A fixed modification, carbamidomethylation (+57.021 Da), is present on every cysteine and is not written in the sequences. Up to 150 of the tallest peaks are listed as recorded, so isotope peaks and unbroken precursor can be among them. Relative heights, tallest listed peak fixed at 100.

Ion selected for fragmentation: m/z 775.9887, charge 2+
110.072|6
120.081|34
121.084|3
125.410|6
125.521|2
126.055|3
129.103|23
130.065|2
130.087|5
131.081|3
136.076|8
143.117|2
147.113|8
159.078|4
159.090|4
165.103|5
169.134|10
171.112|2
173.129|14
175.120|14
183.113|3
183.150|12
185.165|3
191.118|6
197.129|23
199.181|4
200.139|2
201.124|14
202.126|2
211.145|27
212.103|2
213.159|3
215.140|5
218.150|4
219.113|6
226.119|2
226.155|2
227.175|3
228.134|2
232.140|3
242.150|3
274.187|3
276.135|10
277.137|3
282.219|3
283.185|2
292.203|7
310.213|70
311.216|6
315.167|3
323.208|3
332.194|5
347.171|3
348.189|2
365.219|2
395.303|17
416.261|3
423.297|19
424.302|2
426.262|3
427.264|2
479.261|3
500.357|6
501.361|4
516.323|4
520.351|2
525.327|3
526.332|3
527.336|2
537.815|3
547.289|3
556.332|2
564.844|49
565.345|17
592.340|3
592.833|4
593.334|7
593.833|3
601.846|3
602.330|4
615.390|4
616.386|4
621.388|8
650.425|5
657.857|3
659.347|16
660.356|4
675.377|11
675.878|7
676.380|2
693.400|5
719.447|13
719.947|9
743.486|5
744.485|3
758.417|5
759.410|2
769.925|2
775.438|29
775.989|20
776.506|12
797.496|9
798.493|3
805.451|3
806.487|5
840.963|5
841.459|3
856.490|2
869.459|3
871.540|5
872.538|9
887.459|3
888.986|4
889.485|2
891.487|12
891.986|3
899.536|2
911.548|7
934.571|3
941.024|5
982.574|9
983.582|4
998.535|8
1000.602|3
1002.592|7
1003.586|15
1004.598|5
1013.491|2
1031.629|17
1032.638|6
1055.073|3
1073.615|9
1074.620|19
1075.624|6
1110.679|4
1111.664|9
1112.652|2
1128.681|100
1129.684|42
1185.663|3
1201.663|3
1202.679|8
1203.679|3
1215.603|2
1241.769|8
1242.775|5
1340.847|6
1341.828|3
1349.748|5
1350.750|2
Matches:
#1 LPVLPPKLTLFNAK - 99%
PTMs: none
Theoretical neutral mass: 1549.9596 Da
Backbone bonds with an ion: 13 of 13
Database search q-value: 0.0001
Taxon: Homo sapiens
Observed mass: 1549.963 Da
Peak annotations:
- 1128.681: y10+
- 310.213: b3+
- 564.844: y10++
- 1129.684: y10+ 13C
- 120.081: imm. F
- 211.145: b2+
- 197.129: int PV
- 129.103: y1-H2O+
- 775.989: p++
- 423.297: b4+
- 395.303: a4+
- 1031.629: y9+
- 565.345: y10++ 13C
- 201.124: y2-NH3+
- 719.447: y13++
- 183.150: a2+
- 675.377: y6-H2O+
- 169.134: int PV-CO
- 719.947: y13++ 13C
- 1111.664: y10-NH3+
- 147.113: y1+
- 1241.769: y11+
- 621.388: y11++
- 292.203: b3-H2O+
- 1032.638: y9+ 13C
- 1340.847: y12+
- 311.216: b3+ 13C
- 1242.775: y11+ 13C
- 693.400: y6+
- 650.425: int PPKLTL
- 130.087: y1-NH3+
- 215.140: int LT
- 332.194: y3+
- 806.487: y7+
- 218.150: y2+
- 1110.679: y10-H2O+
- 516.323: y9++
- 323.208: int PPK
- 934.571: y8+
- 282.219: a3+
- 479.261: y4+
- 121.084: imm. F 13C
- 213.159: int VL
- 185.165: int VL-CO
- 592.340: y5+
- 315.167: y3-NH3+
- 556.332: y10-NH3++
- 200.139: y2-H2O+
- 424.302: b4+ 13C
- 202.126: y2-NH3+ 13C
- 226.155: int PK
- 676.380: y6-H2O+ 13C
- 520.351: b5+

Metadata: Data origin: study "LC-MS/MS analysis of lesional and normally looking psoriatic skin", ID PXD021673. Source species: Homo sapiens. Label-free proteomics of skin biopsies comparing lesional and normally looking (uninvolved) skin of plaque psoriasis patients with skin of healthy volunteers. Each patient gave a paired lesional and uninvolved biopsy; volunteers gave one biopsy each (5 per group). Differentially expressed proteins were examined for metabolic changes and estrogen-responsive proteins. Punch biopsies homogenised in liquid nitrogen, SDC lysis with TCEP/chloroacetamide, trypsin digestion, SDB-RPS StageTip cleanup; nano-LC on C18 column (55 min gradient), Q Exactive Plus DDA with HCD, label-free MaxQuant quantification. Sample details: material: healthy skin; clinical group: healthy volunteer. Proteins were digested with trypsin. The method of fragmentation was HCD.